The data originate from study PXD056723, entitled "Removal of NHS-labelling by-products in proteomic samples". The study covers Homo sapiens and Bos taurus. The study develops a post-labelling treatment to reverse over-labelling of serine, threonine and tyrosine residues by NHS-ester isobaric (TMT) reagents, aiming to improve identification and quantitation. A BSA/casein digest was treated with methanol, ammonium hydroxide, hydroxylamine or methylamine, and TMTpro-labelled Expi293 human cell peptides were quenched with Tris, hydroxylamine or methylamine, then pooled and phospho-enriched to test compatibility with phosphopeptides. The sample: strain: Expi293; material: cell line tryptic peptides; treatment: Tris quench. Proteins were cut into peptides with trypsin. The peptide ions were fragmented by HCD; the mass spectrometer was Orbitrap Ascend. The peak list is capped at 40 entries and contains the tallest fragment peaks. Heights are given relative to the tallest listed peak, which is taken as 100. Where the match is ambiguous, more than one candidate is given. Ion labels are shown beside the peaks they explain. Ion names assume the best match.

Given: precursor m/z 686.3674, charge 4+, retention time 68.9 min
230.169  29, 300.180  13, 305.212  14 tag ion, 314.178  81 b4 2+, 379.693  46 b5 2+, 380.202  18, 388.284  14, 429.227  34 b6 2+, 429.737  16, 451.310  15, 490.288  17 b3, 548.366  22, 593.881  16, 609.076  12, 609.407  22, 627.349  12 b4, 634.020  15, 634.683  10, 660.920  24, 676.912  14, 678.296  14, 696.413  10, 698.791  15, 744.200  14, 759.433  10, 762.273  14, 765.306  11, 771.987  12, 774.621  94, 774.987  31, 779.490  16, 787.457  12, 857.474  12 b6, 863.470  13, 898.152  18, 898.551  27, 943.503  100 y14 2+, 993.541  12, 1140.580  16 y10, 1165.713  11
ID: [TMTpro]-GAGHMVPTDK[TMTpro]PLAAFTMFSR 0.90
Modified residues: a TMTpro tag on the N-terminus and a TMTpro tag on K10 | Elemental formula: C111[13C]14H198N28[15N]4O32S2 | Theoretical neutral mass: 2741.4642 Da | Share of listed intensity explained: 37% | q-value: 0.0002 | Taxon: Homo sapiens